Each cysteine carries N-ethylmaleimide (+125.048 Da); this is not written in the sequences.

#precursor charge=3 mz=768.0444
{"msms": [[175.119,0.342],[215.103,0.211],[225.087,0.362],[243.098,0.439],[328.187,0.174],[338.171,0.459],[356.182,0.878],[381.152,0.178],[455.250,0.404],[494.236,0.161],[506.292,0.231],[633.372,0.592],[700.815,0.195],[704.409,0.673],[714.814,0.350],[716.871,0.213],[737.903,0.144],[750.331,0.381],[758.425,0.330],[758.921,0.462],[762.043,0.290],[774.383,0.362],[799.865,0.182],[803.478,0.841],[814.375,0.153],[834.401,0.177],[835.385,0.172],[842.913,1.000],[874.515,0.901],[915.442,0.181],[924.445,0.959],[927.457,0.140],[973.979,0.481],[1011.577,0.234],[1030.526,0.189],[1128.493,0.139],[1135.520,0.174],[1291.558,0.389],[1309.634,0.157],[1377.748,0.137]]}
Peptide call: (+26)-ESIVYHDGSNYHAVAPLTFR
Match confidence: good, 90%
Modifications: an acetaldehyde adduct on the N-terminus; Precursor error: -2.8 ppm; Explained intensity: 85%; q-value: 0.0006; Taxon: Drosophila melanogaster; Observed mass: 2301.111 Da; Order not fixed by the main ion series: E1-S2, G8-N10, P16-F19
Annotated peaks: 175.119 = y1, 215.103 = a2, 225.087 = b2-H2O, 243.098 = b2, 328.187 = a3, 338.171 = b3-H2O, 356.182 = b3, 455.250 = b4, 506.292 = y9^2, 633.372 = y5, 704.409 = y6, 714.814 = b12^2, 716.871 = y13^2, 750.331 = b13^2, 762.043 = parent-H2O^3, 774.383 = y14^2, 799.865 = b14^2, 803.478 = y7, 834.401 = y15-NH3^2, 835.385 = b15^2, 842.913 = y15^2, 874.515 = y8, 915.442 = y16-H2O^2, 924.445 = y16^2, 973.979 = y17^2, 1011.577 = y9, 1030.526 = y18^2, 1128.493 = b10, 1291.558 = b11

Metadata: The analysed material came from Drosophila melanogaster. Experimental condition: strain: S2R+; material: cells; genotype: control knockdown (lacZ dsRNA). For digestion, trypsin was used. The mass spectrometer used was Q Exactive Plus, with HCD as the fragmentation method.